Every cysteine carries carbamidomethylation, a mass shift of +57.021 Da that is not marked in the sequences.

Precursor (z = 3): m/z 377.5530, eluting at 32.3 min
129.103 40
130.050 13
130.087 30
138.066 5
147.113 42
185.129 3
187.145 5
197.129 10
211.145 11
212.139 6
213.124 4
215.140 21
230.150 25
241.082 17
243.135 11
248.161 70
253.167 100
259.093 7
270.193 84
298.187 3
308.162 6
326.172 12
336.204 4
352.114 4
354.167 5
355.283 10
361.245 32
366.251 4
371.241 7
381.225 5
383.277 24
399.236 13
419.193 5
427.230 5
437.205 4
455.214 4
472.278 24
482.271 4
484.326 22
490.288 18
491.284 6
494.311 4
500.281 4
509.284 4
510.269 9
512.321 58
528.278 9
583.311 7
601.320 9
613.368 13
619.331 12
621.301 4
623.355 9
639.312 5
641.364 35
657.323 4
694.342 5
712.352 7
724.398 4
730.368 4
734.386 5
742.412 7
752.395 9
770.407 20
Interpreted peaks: 147.113: y1+ +K | 248.161: y2+ +T | 361.245: y3+ +I | 490.288: y4+ +E | 619.331: y5+ +E | 509.284: y8++ +RLQ[+0.9840] | 270.193: b2+ +LR | 383.277: b3+ +L | 512.321: b4+ +Q[+0.9840] | 641.364: b5+ +E | 770.407: b6+ +E | 129.103: y1-H2O+ | 130.087: y1-NH3+ | 230.150: y2-H2O+ | 472.278: y4-H2O+ | 601.320: y5-H2O+ | 730.368: y6-H2O+ | 500.281: y8-H2O++ | 253.167: b2-NH3+ | 366.251: b3-NH3+ | 494.311: b4-H2O+ | 623.355: b5-H2O+ | 752.395: b6-H2O+ | 355.283: a3+ | 484.326: a4+ | 613.368: a5+ | 742.412: a6+ | 187.145: internal-IT-CO | 197.129: internal-IT-H2O | 215.140: internal-IT | 241.082: internal-Q[+0.9840]E-H2O | 243.135: internal-LQ[+0.9840] | 259.093: internal-Q[+0.9840]E | 399.236: internal-RLQ[+0.9840] | 528.278: internal-RLQ[+0.9840]E
Top candidate: LRLQ[+0.9840]EEITK 99%
Mass error: +2.5 ppm; Explained intensity: 83%; Source protein: Ubiquitin carboxyl-terminal hydrolase 14 (USP14, P54578); Residues: 292-300; Protein's organism: Homo sapiens; Observed mass: 1129.637 Da; Order not fixed by the main ion series: none

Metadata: The sample was prepared from Homo sapiens. The digest was prepared with trypsin. Method used for fragmentation: HCD.